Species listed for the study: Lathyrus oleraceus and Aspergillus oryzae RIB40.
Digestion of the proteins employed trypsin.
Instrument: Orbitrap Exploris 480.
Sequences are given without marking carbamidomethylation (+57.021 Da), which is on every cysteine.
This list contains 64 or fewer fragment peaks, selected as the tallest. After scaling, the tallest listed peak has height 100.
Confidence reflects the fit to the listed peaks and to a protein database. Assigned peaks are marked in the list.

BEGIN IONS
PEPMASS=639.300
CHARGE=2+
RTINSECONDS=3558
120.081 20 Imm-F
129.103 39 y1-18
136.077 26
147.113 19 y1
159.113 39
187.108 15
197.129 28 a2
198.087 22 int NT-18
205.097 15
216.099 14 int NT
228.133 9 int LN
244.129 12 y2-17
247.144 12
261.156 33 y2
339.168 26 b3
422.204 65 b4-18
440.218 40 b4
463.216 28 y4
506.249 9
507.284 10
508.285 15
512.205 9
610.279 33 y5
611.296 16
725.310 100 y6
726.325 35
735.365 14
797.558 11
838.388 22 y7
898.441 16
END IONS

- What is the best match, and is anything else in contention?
  1. [Gln->pyro-Glu]-QLNTIDFSDNK	0.99

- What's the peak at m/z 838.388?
  Ion y7 is the peak at m/z 838.388: the last 7 residues (IDFSDNK), charge 1+.

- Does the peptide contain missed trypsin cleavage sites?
  It has none.